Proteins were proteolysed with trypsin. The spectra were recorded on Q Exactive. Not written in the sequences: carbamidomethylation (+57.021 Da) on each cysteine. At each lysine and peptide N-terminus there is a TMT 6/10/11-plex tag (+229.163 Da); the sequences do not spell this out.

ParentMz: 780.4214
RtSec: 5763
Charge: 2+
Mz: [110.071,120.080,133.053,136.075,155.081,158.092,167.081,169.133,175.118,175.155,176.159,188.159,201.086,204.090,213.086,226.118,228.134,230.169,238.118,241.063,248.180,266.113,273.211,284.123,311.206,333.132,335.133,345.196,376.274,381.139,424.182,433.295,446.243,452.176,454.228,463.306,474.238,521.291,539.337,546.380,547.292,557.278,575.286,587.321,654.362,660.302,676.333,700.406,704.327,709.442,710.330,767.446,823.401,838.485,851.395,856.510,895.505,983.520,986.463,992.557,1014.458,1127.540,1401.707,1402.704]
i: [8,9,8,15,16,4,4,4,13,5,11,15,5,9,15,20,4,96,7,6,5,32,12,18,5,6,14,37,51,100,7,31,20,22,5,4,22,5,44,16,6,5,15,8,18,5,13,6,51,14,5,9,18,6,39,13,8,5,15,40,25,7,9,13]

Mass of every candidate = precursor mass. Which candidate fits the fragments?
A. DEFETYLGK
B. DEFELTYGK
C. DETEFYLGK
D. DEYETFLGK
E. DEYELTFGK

The answer is C, DETEFYLGK. The counts of b and y ions that match are 9 for A, 5 for B, 12 for C, 7 for D and 5 for E.

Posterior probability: 99%
Marked peaks: y1+ = 376.274, y2+ = 433.295, y3+ = 546.380, y4+ = 709.442, y5+ = 856.510, b1+ = 345.196, b2+ = 474.238, b3+ = 575.286, b4+ = 704.327, b5+ = 851.395, b6+ = 1014.458, b7+ = 1127.540, b3-H2O+ = 557.278, a2+ = 446.243, a3+ = 547.292, a4+ = 676.333, a5+ = 823.401, a6+ = 986.463, immonium F = 120.080, immonium Y = 136.075, cleaved tag = 230.169